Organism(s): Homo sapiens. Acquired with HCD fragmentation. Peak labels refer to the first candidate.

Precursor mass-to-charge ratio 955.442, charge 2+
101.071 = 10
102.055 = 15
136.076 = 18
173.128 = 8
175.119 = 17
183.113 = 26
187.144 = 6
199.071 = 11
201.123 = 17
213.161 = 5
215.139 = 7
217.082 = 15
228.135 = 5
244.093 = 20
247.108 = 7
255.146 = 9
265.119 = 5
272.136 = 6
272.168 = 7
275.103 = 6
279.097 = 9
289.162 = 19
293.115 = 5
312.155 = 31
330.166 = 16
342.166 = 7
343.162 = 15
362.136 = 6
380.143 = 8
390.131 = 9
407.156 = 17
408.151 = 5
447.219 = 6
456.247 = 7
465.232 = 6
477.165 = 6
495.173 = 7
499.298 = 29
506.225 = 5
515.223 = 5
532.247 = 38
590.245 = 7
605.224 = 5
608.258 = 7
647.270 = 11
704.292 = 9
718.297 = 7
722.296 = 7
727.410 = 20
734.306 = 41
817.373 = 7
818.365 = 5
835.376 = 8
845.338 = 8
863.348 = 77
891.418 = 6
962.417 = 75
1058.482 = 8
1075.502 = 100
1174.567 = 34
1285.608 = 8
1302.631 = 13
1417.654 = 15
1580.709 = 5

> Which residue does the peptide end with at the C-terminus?
R, arginine.

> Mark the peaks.
175.12,y1
289.16,y2
532.25,y4
647.27,y5
734.31,y6
863.35,y7
962.42,y8
1075.50,y9
1174.57,y10
1302.63,y11
1417.65,y12
1580.71,y13
201.12,b2
330.17,b3
608.26,b5
835.38,b7
272.14,y2-NH3
515.22,y4-NH3
845.34,y7-H2O
1058.48,y9-NH3
1285.61,y11-NH3
183.11,b2-H2O
312.16,b3-H2O
590.25,b5-H2O
817.37,b7-H2O
173.13,a2
199.07,internal-SE-H2O
213.16,internal-VL
217.08,internal-SE
228.14,internal-QV
244.09,internal-DQ
265.12,internal-EY-CO
275.10,internal-EY-H2O
279.10,internal-YD
293.12,internal-EY
343.16,internal-DQV
362.14,internal-SEY-H2O
380.14,internal-SEY
407.16,internal-YDQ
456.25,internal-DQVL
495.17,internal-SEYD
506.23,internal-YDQV
101.07,imm(Q)
102.06,imm(E)
136.08,imm(Y)

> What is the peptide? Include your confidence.
LSEYDQVLVESDNENR
Reliability: 99%

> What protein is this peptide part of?
Guanine nucleotide-binding protein subunit alpha-11 (GNA11, P29992), residues 232 to 247 (shared; other genes: 1).